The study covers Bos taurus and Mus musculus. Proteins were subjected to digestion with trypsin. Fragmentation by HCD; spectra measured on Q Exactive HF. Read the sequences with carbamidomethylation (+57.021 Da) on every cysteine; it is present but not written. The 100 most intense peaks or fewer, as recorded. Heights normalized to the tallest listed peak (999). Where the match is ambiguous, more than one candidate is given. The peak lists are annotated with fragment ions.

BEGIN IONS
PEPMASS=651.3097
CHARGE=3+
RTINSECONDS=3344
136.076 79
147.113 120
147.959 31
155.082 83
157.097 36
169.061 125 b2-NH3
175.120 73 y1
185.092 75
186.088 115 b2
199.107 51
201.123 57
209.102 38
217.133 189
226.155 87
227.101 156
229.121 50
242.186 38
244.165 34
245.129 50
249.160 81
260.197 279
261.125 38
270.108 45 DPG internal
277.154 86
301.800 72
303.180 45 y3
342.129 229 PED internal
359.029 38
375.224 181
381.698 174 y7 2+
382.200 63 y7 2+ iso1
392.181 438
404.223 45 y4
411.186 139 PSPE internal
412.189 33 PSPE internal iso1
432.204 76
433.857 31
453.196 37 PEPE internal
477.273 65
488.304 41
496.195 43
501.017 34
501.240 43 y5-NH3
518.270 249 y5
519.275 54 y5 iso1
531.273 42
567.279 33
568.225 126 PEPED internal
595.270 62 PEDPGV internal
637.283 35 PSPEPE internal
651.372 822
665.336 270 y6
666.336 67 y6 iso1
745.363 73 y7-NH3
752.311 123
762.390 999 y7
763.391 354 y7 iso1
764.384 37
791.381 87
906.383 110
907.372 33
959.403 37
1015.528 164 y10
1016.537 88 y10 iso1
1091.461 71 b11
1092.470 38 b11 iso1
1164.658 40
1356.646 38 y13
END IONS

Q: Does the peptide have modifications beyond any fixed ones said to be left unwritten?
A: No.

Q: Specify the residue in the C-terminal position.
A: R, that is, arginine.

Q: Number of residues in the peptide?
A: Length: 19 residues.

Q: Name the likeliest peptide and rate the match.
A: GQPSPEPEDPGVPFNTGAR
Reliability: high